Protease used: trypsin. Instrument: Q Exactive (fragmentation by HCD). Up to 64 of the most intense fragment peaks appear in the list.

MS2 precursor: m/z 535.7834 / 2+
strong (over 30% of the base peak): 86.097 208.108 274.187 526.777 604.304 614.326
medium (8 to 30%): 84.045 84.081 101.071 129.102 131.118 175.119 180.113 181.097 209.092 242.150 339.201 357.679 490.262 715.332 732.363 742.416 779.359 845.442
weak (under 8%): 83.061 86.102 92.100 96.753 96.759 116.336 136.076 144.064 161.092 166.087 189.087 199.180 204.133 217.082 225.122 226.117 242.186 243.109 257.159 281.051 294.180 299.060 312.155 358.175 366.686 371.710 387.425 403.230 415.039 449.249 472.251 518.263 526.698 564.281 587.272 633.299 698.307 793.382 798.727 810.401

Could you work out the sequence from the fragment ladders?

Given a precursor m/z of 535.7834 and a charge of 2+, the neutral mass equals 1069.552 Da.

Reading the y ions from the C-terminus, with water plus a proton (19.018) as the start:
y1 175.119: +156.101 = R
y2 274.187: +99.068 = V
y3 403.230: +129.043 = E
y4 490.262: +87.032 = S
y5 604.304: +114.042 = N
y6 732.363: +128.059 = Q
y7 845.442: +113.079 = L/I
From the last y ion to the whole peptide (MH+): 225.12 = maybe P + Q; order not shown

From the N-terminus, the b series, with one proton (1.007) as its origin:
b2 226.117: +225.110 = maybe P + Q; order not shown
b3 339.201: +113.084 = L/I

The steps fix <gap 225.110>LQNSEVR, where a mass stands for residues that they leave open. Any L could be I.

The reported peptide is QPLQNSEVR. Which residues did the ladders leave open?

- QP: calculated 225.111, observed 225.110
Calculated mass 1069.552 Da; observed 1069.552 Da.

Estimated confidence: 99%
Assignments: imm E-H2O at 84.045, imm L/I at 86.097, a1 at 101.071, y1 at 175.119, internal-SE-CO at 189.087, b2-H2O at 208.108, b2-NH3 at 209.092, internal-SE at 217.082, b2 at 226.117, internal-LQ at 242.150, internal-QN at 243.109, y2-NH3 at 257.159, y2 at 274.187, b3 at 339.201, y6-H2O++ at 357.679, y6-NH3++ at 358.175, y6++ at 366.686, y3 at 403.230, b4-H2O at 449.249, y4-H2O at 472.251, y4 at 490.262, precursor-H2O++ at 526.777, b5-NH3 at 564.281, y5-NH3 at 587.272, y5 at 604.304, y6-NH3 at 715.332, y6 at 732.363, y7 at 845.442